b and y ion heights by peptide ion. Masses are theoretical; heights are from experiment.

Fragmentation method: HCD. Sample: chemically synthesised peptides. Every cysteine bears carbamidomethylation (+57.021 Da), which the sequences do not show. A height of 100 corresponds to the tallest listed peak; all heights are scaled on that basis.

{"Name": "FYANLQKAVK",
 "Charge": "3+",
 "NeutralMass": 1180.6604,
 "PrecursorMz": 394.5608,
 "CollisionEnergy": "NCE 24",
 "ions": [[436.272, 100, "y8^2"], [517.803, 87, "y9^2"], [400.753, 18, "y7^2"], [147.113, 14, "y1"], [800.499, 14, "y7"], [686.456, 13, "y6"], [573.372, 11, "y5"], [311.139, 8, "b2"], [445.313, 8, "y4"], [317.218, 6, "y3"], [246.181, 4, "y2"], [343.732, 4, "y6^2"], [871.536, 4, "y8"], [496.219, 1, "b4"], [936.494, 1, "b8"]]}

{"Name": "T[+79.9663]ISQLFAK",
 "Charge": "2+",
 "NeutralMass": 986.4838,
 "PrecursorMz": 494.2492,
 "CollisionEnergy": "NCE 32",
 "ions": [[693.393, 100, "y6"], [147.113, 74, "y1"], [218.150, 54, "y2"], [365.218, 50, "y3"], [478.302, 47, "y4"], [806.477, 20, "y7"], [606.361, 10, "y5"], [295.105, 4, "b2"], [403.742, 4, "y7^2"], [347.200, 2, "y6^2"]]}

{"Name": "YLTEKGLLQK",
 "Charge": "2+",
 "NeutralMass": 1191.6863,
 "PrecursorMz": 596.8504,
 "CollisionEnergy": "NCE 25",
 "ions": [[916.546, 100, "y8"], [458.777, 77, "y8^2"], [277.155, 44, "b2"], [515.319, 33, "y9^2"], [558.361, 32, "y5"], [147.113, 26, "y1"], [686.456, 24, "y6"], [1046.588, 22, "b9"], [815.499, 21, "y7"], [918.529, 21, "b8"], [275.171, 13, "y2"], [378.202, 12, "b3"], [805.445, 10, "b7"], [388.255, 9, "y3"], [507.245, 8, "b4"], [635.340, 6, "b5"], [1029.630, 6, "y9"], [501.340, 3, "y4"], [523.798, 2, "b9^2"]]}

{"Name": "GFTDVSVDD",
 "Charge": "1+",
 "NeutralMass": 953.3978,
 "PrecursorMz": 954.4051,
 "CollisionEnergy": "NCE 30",
 "ions": [[421.172, 100, "b4"], [205.097, 85, "b2"], [520.240, 61, "b5"], [249.072, 48, "y2"], [306.145, 37, "b3"], [607.272, 35, "b6"]]}

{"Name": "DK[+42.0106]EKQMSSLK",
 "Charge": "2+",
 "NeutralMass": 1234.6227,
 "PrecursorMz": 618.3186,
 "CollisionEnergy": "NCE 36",
 "ions": [[147.113, 100, "y1"], [286.140, 88, "b2"], [950.498, 64, "y8"], [821.455, 55, "y7"], [415.182, 51, "b3"], [560.805, 46, "y9^2"], [565.301, 43, "y5"], [434.261, 42, "y4"], [693.360, 42, "y6"], [260.197, 37, "y2"], [671.336, 36, "b5"], [347.229, 29, "y3"], [802.376, 18, "b6"], [976.440, 13, "b8"], [543.277, 12, "b4"], [889.408, 8, "b7"], [411.231, 4, "y7^2"], [1089.525, 4, "b9"], [336.172, 3, "b5^2"], [445.208, 3, "b7^2"], [475.752, 3, "y8^2"], [401.692, 1, "b6^2"]]}

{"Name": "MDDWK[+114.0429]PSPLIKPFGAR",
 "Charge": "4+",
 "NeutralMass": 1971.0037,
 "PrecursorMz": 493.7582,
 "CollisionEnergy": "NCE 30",
 "ions": [[499.811, 100, "y9^2"], [591.853, 63, "y11^2"], [547.299, 54, "y5"], [543.327, 24, "y10^2"], [675.394, 24, "y6"], [362.102, 18, "b3"], [788.478, 18, "y7"], [333.543, 15, "y9^3"], [274.153, 9, "y5^2"], [394.905, 9, "y11^3"], [548.181, 9, "b4"], [247.075, 8, "b2"], [451.285, 7, "y8^2"], [790.319, 7, "b5"], [175.119, 6, "y1"], [537.644, 6, "y13^3"], [450.246, 5, "y4"], [998.615, 5, "y9"], [338.200, 4, "y6^2"], [394.742, 4, "y7^2"], [475.617, 4, "y12^3"], [614.328, 4, "y15^3"], [712.922, 4, "y12^2"], [901.562, 4, "y8"], [303.178, 3, "y3"], [395.663, 3, "b5^2"], [1085.647, 1, "y10"]]}

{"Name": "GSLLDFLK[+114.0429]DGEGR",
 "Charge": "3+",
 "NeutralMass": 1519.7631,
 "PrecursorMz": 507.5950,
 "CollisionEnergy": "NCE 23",
 "ions": [[632.320, 100, "y10^2"], [575.778, 72, "y9^2"], [688.862, 49, "y11^2"], [533.231, 42, "y5"], [388.188, 37, "y6^2"], [518.265, 23, "y8^2"], [633.324, 20, "b6"], [418.204, 16, "y4"], [444.730, 16, "y7^2"], [145.061, 10, "b2"], [258.145, 10, "b3"], [746.408, 8, "b7"], [775.369, 8, "y6"], [371.229, 7, "b4"], [486.256, 6, "b5"], [232.140, 5, "y2"], [494.777, 5, "b8^2"], [361.183, 3, "y3"], [552.290, 3, "b9^2"], [888.453, 3, "y7"], [1035.522, 1, "y8"], [1150.549, 1, "y9"]]}

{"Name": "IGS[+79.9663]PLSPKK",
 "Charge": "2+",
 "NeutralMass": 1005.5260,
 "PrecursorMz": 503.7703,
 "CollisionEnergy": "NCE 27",
 "ions": [[669.429, 100, "y6"], [147.113, 63, "y1"], [459.293, 57, "y4"], [893.449, 56, "y8"], [338.111, 53, "b3"], [372.261, 48, "y3"], [335.218, 32, "y6^2"], [447.228, 19, "y8^2"], [418.717, 18, "y7^2"], [171.113, 16, "b2"], [572.377, 13, "y5"], [836.428, 12, "y7"], [230.150, 9, "y4^2"], [635.280, 6, "b6"], [275.208, 5, "y2"], [548.248, 5, "b5"]]}

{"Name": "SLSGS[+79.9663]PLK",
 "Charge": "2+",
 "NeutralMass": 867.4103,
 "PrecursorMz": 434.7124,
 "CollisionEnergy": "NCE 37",
 "ions": [[357.250, 100, "y3"], [147.113, 59, "y1"], [581.269, 32, "y5"], [201.123, 30, "b2"], [668.302, 28, "y6"], [260.197, 17, "y2"]]}